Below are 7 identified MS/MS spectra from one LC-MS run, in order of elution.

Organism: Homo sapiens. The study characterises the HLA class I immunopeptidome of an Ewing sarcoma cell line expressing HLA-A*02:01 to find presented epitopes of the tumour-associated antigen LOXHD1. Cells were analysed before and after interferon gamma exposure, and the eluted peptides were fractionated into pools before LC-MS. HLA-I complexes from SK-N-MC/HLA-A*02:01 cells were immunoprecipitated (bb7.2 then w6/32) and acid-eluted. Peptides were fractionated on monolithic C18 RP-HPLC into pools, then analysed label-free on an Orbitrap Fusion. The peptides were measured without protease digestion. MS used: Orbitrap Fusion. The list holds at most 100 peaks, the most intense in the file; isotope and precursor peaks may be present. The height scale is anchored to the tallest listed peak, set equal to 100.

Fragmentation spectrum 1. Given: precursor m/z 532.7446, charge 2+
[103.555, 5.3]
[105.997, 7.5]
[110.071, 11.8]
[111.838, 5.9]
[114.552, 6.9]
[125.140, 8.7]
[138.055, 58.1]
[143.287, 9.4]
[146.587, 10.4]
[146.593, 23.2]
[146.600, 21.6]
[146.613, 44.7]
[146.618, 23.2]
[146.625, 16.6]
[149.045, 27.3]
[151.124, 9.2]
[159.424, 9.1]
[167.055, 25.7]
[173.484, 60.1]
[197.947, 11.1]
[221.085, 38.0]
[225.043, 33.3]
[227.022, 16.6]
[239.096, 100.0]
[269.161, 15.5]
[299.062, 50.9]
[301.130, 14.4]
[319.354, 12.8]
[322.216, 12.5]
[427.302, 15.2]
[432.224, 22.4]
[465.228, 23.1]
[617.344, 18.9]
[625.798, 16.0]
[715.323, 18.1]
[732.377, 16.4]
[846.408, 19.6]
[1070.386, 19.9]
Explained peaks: 110.071 is imm(H) | 269.161 is y2 | 432.224 is y3 | 617.344 is y5 | 732.377 is y6 | 846.408 is y7
Proposed sequence: AM[Oxidation]NDGKYHL, probable, 90%
Modifications: oxidation on M2; Molecular formula: C45H69N13O15S; Protein match: Anaphase-promoting complex subunit 5 (ANAPC5, Q9UJX4); Taxon: Homo sapiens; Measured neutral mass: 1063.475 Da

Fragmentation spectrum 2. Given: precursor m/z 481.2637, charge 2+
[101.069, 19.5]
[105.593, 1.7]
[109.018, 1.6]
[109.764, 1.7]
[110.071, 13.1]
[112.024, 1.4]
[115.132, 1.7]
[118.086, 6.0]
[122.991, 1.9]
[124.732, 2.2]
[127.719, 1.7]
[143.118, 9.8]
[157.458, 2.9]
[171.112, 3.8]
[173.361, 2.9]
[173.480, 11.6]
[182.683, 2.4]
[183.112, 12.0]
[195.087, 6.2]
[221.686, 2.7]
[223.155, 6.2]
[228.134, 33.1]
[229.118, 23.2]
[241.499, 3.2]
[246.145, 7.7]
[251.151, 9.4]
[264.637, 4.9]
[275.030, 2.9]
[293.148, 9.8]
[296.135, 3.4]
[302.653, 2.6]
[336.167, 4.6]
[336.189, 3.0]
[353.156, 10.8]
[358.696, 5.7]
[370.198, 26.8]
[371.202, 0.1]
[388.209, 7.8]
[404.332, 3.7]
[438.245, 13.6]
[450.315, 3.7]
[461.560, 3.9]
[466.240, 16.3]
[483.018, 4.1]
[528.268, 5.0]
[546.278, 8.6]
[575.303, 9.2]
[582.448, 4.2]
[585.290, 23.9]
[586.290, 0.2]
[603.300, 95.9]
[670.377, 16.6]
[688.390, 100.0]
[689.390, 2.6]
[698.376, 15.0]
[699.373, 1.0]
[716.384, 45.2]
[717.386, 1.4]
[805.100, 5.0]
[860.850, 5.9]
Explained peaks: 110.071 is imm(H) | 118.086 is y1 | 143.118 is int GI-CO | 171.112 is int GI | 195.087 is int HG | 223.155 is a2 | 228.134 is y2-H2O | 229.118 is y2-NH3 | 246.145 is y2 | 251.151 is b2 | 264.637 is b5-H2O^2 | 293.148 is b6-H2O^2 | 296.135 is int HGT | 353.156 is int HGTG | 358.696 is b7^2 | 370.198 is b3-H2O | 371.202 is b3-H2O 13C | 388.209 is b3 | 528.268 is b5-H2O | 546.278 is b5 | 575.303 is a6 | 585.290 is b6-H2O | 586.290 is b6-H2O 13C | 603.300 is b6 | 688.390 is a7 | 689.390 is a7 13C | 698.376 is b7-H2O | 699.373 is b7-H2O 13C | 716.384 is b7 | 717.386 is b7 13C
Proposed sequence: HLHGTGIQV, confident, 99%
Modifications: none; Molecular formula: C42H68N14O12; Protein match: Ephrin type-A receptor 7 (EPHA7, Q15375); Taxon: Homo sapiens; Measured neutral mass: 960.513 Da

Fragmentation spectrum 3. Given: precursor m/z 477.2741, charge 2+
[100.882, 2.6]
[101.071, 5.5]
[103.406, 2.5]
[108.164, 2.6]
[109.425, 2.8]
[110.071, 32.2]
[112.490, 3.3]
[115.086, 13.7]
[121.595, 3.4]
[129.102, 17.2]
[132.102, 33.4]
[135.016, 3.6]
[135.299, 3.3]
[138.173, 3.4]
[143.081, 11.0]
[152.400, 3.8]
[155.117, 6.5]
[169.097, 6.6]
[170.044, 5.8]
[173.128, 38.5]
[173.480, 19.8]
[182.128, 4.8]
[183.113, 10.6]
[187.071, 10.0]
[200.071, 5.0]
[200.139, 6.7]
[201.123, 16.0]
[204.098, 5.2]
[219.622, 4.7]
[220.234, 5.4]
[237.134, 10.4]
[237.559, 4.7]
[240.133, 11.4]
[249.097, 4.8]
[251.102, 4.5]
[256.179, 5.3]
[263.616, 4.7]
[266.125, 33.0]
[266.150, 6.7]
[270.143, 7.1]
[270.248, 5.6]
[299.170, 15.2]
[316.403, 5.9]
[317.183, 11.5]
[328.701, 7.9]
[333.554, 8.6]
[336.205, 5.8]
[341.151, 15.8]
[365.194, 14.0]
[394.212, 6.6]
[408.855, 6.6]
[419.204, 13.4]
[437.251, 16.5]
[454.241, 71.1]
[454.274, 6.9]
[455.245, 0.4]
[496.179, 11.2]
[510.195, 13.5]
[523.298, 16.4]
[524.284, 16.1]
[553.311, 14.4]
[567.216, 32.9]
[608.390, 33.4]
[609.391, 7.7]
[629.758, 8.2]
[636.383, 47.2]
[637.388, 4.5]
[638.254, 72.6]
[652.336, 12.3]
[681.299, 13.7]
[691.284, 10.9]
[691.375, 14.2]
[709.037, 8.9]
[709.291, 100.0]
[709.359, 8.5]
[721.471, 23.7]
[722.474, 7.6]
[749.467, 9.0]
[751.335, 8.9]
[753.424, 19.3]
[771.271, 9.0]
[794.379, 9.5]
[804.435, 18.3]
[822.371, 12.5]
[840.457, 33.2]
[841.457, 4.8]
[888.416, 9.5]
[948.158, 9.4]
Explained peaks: 101.071 is imm(Q) | 110.071 is imm(H) | 132.102 is y1 | 173.128 is a2 | 183.113 is b2-H2O | 201.123 is b2 | 299.170 is y3-H2O | 317.183 is y3 | 336.205 is int VVH | 365.194 is int VHQ | 437.251 is int TVVH | 454.241 is y4 | 455.245 is y4 13C | 553.311 is y5 | 753.424 is y7 | 804.435 is b8-H2O | 840.457 is y8 | 841.457 is y8 13C
Proposed sequence: ISTVVHQGL, confident, 99%
Modifications: none; Molecular formula: C42H72N12O13; Protein match: DNA-dependent protein kinase catalytic subunit (PRKDC, P78527); Taxon: Homo sapiens; Measured neutral mass: 952.534 Da

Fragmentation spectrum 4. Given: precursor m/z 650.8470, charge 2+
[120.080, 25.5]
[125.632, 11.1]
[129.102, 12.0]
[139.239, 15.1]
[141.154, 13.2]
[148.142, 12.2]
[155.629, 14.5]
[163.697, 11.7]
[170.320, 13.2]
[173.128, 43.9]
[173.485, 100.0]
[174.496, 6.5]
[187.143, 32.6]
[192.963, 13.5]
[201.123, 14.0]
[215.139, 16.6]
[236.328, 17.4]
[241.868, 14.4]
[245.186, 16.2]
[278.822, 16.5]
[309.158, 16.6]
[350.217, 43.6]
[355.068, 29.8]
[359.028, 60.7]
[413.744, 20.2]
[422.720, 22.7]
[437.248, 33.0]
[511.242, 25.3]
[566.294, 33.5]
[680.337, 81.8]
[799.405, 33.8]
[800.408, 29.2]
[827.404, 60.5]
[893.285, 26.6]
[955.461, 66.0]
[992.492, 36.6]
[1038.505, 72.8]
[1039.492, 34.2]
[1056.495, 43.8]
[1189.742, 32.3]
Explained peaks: 120.080 is imm(F) | 187.143 is int TL-CO | 215.139 is int TL | 245.186 is y2 | 350.217 is b3 | 437.248 is b4 | 566.294 is b5 | 680.337 is b6 | 799.405 is a7 | 800.408 is a7 13C | 827.404 is b7 | 955.461 is b8 | 1038.505 is b9-H2O | 1039.492 is b9-NH3 | 1056.495 is b9
Proposed sequence: VIHSENFQTLL, confident, 99%
Modifications: none; Molecular formula: C59H93N15O18; Protein match: Heterogeneous nuclear ribonucleoprotein Q (SYNCRIP, O60506); Taxon: Homo sapiens; Measured neutral mass: 1299.679 Da

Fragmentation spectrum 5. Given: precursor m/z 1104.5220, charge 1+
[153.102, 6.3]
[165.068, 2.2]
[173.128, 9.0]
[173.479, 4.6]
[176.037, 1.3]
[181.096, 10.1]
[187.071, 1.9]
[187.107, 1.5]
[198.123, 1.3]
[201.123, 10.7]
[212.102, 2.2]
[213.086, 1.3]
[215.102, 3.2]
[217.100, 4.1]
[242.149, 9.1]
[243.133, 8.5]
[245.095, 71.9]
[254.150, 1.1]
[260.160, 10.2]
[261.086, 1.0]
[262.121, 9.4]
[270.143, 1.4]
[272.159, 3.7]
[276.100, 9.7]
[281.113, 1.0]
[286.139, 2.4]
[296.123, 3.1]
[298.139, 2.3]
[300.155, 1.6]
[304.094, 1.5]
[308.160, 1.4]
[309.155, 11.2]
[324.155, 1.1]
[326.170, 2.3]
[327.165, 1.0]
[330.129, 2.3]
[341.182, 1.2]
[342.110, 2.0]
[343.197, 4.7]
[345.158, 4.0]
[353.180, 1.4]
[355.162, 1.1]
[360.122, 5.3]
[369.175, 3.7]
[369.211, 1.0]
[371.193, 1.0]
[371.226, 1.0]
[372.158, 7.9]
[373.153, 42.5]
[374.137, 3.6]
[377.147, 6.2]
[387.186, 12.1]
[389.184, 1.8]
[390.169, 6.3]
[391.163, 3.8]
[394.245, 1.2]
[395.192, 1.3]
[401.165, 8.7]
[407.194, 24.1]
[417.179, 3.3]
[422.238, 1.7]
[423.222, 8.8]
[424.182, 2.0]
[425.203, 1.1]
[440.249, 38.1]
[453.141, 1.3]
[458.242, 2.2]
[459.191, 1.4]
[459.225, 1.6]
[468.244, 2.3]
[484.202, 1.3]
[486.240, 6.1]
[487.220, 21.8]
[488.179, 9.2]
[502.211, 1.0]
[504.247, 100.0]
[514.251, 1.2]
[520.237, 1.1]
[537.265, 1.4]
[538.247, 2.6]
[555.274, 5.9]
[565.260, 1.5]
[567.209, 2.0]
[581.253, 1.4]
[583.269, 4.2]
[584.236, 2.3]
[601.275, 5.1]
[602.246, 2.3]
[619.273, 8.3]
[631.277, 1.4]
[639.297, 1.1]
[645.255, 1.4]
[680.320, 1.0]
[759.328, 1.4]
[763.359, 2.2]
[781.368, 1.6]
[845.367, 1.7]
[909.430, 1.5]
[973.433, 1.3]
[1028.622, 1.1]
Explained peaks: 173.128 is a2 | 201.123 is b2 | 242.149 is y2-H2O | 260.160 is y2 | 272.159 is b3 | 286.139 is int ADV | 300.155 is int LAD | 330.129 is int DVD | 343.197 is y3-CH4SO | 360.122 is int DPM[Oxidation] | 373.153 is int PM[Oxidation]Q | 387.186 is b4 | 389.184 is y3-H2O | 401.165 is int ADVD | 407.194 is y3 | 440.249 is y4-CH4SO | 459.191 is int VDPM[Oxidation] | 468.244 is b5-H2O | 486.240 is y4-H2O | 488.179 is int DPM[Oxidation]Q | 504.247 is y4 | 555.274 is y5-CH4SO | 583.269 is b6-H2O | 601.275 is b6 | 602.246 is y5-NH3 | 619.273 is y5 | 680.320 is b7-H2O | 781.368 is b8-CH4SO | 845.367 is b8 | 909.430 is b9-CH4SO | 973.433 is b9
Proposed sequence: SLADVDPM[Oxidation]QL, confident, 99%
Modifications: oxidation on M8; Molecular formula: C46H77N11O18S; Protein match: ATPase family AAA domain-containing protein 2 (ATAD2, Q6PL18); Taxon: Homo sapiens; Measured neutral mass: 1103.515 Da

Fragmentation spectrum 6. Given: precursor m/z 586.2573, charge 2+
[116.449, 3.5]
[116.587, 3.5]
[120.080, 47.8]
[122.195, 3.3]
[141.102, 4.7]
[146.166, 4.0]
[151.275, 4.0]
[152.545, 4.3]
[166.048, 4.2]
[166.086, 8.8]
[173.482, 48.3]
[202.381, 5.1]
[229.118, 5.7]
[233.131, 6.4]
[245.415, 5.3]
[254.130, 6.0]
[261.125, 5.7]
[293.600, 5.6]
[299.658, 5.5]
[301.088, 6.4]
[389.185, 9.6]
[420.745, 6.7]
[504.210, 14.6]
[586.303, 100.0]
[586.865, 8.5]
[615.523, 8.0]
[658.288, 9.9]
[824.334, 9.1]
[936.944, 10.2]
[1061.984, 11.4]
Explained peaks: 120.080 is imm(F) | 166.086 is y1 | 233.131 is a2 | 261.125 is b2 | 389.185 is b3 | 504.210 is b4 | 658.288 is b6
Proposed sequence: M[Oxidation]LQDPGSFNF, confident, 99%
Modifications: oxidation on M1; Molecular formula: C52H74N12O17S; Protein match: Supervillin (SVIL, O95425); Taxon: Homo sapiens; Measured neutral mass: 1170.500 Da

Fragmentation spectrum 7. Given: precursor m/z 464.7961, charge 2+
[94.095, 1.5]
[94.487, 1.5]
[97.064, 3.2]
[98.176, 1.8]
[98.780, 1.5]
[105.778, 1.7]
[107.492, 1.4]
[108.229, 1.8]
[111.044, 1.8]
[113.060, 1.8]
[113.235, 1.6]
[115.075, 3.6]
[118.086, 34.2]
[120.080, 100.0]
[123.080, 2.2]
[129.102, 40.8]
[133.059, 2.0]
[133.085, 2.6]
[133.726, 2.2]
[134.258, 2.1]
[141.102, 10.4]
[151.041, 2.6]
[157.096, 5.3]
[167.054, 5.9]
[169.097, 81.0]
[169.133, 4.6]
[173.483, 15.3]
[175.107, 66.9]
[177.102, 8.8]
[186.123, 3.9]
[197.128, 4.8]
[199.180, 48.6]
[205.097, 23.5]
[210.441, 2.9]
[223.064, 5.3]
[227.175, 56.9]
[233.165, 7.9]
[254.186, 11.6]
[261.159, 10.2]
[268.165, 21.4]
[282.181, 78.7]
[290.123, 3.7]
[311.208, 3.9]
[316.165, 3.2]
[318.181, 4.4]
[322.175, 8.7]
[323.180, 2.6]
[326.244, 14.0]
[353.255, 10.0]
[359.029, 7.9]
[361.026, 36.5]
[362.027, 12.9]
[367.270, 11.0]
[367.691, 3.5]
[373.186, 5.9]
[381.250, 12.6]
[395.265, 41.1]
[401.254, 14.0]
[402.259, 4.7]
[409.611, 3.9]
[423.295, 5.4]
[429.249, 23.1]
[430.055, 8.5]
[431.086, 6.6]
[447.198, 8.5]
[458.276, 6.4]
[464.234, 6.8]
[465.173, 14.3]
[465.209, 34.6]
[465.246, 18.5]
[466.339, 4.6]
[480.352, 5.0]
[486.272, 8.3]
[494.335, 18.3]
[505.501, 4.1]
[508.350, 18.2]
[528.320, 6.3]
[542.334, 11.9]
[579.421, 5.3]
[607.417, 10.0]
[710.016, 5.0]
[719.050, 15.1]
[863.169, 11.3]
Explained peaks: 118.086 is y1 | 120.080 is imm(F) | 157.096 is y2-H2O | 175.107 is y2 | 199.180 is a2 | 227.175 is b2 | 268.165 is int VPA | 282.181 is int PAI | 318.181 is int IFG | 322.175 is y3 | 323.180 is y3 13C | 326.244 is b3 | 381.250 is int IVPA | 423.295 is b4 | 429.249 is int PAIF | 466.339 is a5 | 486.272 is int PAIFG | 494.335 is b5 | 579.421 is a6 | 607.417 is b6
Proposed sequence: IIVPAIFGV, confident, 99%
Modifications: none; Molecular formula: C47H77N9O10; Protein match: Glycerol-3-phosphate acyltransferase 4 (GPAT4, Q86UL3); Taxon: Homo sapiens; Measured neutral mass: 927.578 Da